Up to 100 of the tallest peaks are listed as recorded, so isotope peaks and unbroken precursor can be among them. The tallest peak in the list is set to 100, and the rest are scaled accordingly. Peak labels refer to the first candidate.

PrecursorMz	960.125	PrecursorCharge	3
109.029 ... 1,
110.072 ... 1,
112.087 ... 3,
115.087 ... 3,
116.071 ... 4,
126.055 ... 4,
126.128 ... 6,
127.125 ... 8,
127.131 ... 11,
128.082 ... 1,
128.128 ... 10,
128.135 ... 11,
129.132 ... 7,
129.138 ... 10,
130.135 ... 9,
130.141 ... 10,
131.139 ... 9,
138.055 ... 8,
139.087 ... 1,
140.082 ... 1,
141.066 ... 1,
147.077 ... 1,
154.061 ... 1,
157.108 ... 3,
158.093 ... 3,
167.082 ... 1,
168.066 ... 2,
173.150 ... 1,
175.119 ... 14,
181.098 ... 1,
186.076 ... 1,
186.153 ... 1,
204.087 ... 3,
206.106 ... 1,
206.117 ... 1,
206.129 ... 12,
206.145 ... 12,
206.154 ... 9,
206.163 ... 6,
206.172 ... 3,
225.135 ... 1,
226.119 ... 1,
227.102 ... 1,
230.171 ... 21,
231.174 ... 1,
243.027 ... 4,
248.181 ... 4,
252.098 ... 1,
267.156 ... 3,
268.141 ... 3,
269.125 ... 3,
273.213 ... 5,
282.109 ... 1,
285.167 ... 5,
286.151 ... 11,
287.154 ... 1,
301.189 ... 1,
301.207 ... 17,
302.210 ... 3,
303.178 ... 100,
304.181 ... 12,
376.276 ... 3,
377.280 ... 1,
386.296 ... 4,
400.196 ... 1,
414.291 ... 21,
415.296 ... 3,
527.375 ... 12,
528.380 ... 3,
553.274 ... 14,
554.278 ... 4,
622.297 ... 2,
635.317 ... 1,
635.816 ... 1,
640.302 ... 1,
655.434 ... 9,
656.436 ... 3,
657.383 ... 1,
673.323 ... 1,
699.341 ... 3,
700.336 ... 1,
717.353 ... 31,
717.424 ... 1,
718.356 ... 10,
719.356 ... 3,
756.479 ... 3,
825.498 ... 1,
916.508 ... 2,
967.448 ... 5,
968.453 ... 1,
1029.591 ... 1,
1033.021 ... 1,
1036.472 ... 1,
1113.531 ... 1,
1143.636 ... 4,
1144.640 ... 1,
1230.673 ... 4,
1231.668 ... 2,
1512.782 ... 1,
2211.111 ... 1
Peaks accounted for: 175.12 [y1 +R]; 303.18 [y2 +Q]; 717.35 [y6]; 635.32 [y11 2+]; 301.21 [b1 +(+229.16)-A]; 414.29 [b2 +L]; 527.38 [b3 +I]; 655.43 [b4 +Q]; 756.48 [b5 +T]; 916.51 [b6 +C(+57.02)]; 1029.59 [b7 +L]; 1143.64 [b8 +N]; 1230.67 [b9 +S]; 157.11 [y1-H2O]; 158.09 [y1-NH3]; 285.17 [y2-H2O]; 286.15 [y2-NH3]; 400.20 [y3-H2O]; 699.34 [y6-H2O]; 273.21 [a1]; 386.30 [a2]; 553.27 [internal-PPRSD]; 112.09 [imm(R-NH3)]; 230.17 [tag ion]; 126.13 [tag reporter]; 127.13 [tag reporter]; 127.13 [tag reporter]; 128.13 [tag reporter]; 128.14 [tag reporter]; 129.13 [tag reporter]; 129.14 [tag reporter]; 130.14 [tag reporter]; 130.14 [tag reporter]; 131.14 [tag reporter]; 231.17 [tag ion isotope]; 287.15 [y2-NH3 isotope]; 302.21 [b1 isotope]; 304.18 [y2 isotope]; 415.30 [b2 isotope]; 528.38 [b3 isotope]; 554.28 [internal-PPRSD isotope]; 635.82 [y11 2+ isotope]; 656.44 [b4 isotope]; 700.34 [y6-H2O isotope]; 718.36 [y6 isotope]; 719.36 [y6 2nd isotope]; 1144.64 [b8 isotope]; 1231.67 [b9 isotope]
Leading candidate: (+229.16)-ALIQTC(+57.02)LNSPDS(+79.97)PPRSDPTTDQR
Reliability: 45%
Other contenders: (+229.16)-ALIQTC(+57.02)LNSPDSPPRS(+79.97)DPTTDQR 45%; (+229.16)-ALIQTC(+57.02)LNS(+79.97)PDSPPRSDPTTDQR 5%
Too few site-determining ions to place the modification firmly.
Species: Homo sapiens
Precursor neutral mass: 2877.353 Da

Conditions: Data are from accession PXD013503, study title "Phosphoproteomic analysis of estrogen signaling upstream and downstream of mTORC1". Biological source: Homo sapiens. Experimental condition: strain: MCF-7; material: cells; mixed conditions: estrogen; estrogen plus rapamycin. Instrument | Q Exactive.